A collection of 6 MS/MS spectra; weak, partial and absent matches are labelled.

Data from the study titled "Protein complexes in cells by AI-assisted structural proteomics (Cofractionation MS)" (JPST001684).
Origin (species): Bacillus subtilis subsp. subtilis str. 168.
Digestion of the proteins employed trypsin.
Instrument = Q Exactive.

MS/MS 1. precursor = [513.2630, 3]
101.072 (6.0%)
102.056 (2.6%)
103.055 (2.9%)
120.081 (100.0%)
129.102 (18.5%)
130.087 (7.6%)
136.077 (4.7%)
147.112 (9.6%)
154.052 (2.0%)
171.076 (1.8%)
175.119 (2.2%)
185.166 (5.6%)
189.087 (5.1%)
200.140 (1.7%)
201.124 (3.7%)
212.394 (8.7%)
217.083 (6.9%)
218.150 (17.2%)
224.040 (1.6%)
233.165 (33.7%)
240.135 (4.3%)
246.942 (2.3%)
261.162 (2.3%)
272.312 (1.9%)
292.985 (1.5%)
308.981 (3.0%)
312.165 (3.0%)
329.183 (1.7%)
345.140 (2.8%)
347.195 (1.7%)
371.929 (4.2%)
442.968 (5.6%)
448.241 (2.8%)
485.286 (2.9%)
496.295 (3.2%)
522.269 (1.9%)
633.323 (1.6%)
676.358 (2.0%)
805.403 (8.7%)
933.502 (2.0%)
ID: FLSEQKEDLTEAK
Conf.: 99%
Molecular formula: C67H108N16O25 | Precursor error: +0.0 ppm | From protein: Chromosome partition protein Smc (smc, P51834) | Residues whose order the peaks leave open: F1-L2, S3-Q5, D8-L9
Labelled peaks:
mz,ion
101.072,immonium Q
102.056,immonium E
120.081,immonium F
129.102,y1-H2O
130.087,y1-NH3
147.112,y1
189.087,int SE-CO
200.140,y2-H2O
201.124,y2-NH3
217.083,int SE
218.150,y2
233.165,a2
261.162,b2
329.183,y3-H2O
345.140,int SEQ
347.195,y3
448.241,y4
522.269,y9-H2O++
676.358,y6
805.403,y7
933.502,y8

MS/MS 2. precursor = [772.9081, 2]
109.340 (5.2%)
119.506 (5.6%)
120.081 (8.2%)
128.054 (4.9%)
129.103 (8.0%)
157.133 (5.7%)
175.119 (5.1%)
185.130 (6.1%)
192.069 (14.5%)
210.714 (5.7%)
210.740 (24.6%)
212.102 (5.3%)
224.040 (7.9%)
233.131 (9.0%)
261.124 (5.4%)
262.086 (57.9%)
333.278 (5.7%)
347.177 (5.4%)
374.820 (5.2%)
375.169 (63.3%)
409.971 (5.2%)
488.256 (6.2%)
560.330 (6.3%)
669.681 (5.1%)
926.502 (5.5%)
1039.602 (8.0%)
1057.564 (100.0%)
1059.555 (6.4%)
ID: M(ox)NLIPTVIEQTNR
Conf.: 90%
Molecular formula: C65H113N19O22S | Precursor error: -0.8 ppm | From protein: ATP-dependent Clp protease proteolytic subunit (clpP, P80244) | Residues whose order the peaks leave open: M1-N2, P5-N12
Labelled peaks:
mz,ion
175.119,y1
262.086,b2
347.177,a3
375.169,b3
488.256,b4
1057.564,y9

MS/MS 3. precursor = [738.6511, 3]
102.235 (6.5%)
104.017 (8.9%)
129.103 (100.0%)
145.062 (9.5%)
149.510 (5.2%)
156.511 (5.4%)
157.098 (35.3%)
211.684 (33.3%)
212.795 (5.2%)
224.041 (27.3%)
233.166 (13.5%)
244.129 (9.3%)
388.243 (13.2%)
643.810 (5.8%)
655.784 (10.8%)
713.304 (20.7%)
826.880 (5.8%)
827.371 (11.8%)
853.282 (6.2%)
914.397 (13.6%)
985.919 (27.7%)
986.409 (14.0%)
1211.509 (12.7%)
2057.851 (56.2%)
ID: RETDNGHDVFESFEQM(ox)EK
Conf.: 60%
Labelled peaks:
mz,ion
129.103,y1-H2O
827.371,y6
914.397,y7
2057.851,y17

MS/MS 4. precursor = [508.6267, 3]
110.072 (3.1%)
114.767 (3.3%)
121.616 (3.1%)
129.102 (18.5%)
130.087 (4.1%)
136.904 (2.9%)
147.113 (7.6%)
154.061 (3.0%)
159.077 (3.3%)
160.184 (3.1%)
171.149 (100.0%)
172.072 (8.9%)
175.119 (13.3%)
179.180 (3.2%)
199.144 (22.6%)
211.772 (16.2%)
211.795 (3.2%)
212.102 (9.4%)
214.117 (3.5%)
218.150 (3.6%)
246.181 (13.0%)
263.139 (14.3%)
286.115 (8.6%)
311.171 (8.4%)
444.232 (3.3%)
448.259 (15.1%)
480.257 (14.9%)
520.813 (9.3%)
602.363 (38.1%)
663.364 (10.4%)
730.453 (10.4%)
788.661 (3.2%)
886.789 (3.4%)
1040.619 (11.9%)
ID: VVNGNPNVKPTTRK
Conf.: 90%
Molecular formula: C65H114N22O20 | Precursor error: +0.2 ppm | From protein: Catabolite control protein A (ccpA, P25144) | Residues whose order the peaks leave open: N3-N5, P6-V8, P10-R13
Labelled peaks:
mz,ion
129.102,y1-H2O
130.087,y1-NH3
147.113,y1
171.149,a2
172.072,int NG
199.144,b2
212.102,int NP
214.117,int VN
286.115,int NGN
311.171,int PNV
520.813,y9++
602.363,y5
663.364,y12++
730.453,y6
1040.619,y9

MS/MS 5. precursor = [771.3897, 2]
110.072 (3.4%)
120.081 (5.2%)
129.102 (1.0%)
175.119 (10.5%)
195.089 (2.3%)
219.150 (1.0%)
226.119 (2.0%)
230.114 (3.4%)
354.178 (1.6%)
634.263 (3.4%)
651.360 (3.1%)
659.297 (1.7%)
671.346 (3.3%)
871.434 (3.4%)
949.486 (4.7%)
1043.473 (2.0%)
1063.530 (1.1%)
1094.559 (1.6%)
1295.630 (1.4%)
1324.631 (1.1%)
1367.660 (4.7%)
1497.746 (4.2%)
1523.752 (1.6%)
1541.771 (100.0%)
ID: TQIRGDYFLTGDR
Conf.: 90%
Molecular formula: C67H104N20O22 | Precursor error: +0.9 ppm | From protein: Uncharacterized acyl--CoA ligase YtcI (ytcI, C0SPB0) | Residues whose order the peaks leave open: T1-Q2, I3-R4, G5-D6, Y7-L9, T10-D12
Labelled peaks:
mz,ion
120.081,immonium F
175.119,y1
230.114,b2
671.346,b6
871.434,y7
1043.473,y9
1094.559,b9
1295.630,y11-NH3
1367.660,b12
1541.771,p

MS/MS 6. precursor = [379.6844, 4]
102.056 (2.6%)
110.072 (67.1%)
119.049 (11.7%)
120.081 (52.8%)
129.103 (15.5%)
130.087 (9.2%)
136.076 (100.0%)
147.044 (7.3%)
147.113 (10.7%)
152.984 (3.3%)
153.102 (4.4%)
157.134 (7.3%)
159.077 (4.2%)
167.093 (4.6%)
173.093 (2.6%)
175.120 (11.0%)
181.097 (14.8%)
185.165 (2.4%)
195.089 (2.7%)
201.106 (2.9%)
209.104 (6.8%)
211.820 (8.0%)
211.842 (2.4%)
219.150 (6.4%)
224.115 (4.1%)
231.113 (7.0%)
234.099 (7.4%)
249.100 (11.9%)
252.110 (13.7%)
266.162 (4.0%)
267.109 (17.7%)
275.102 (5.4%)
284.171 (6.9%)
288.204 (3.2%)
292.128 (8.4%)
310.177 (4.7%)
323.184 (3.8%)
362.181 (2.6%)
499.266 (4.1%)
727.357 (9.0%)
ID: YQFVGGHPMAGSHK
Conf.: 90%
Molecular formula: C68H98N20O18S | Precursor error: -0.2 ppm | From protein: Prephenate dehydrogenase (tyrA, P20692) | Residues whose order the peaks leave open: Y1-Q2, F3-H7, P8-M9, A10-S12
Labelled peaks:
mz,ion
110.072,immonium H
120.081,immonium F
129.103,y1-H2O
130.087,y1-NH3
136.076,immonium Y
147.113,y1
167.093,y5+++
195.089,int GH
252.110,int GGH
266.162,y2-H2O
275.102,b2-NH3
284.171,y2
292.128,b2
499.266,y5
727.357,y7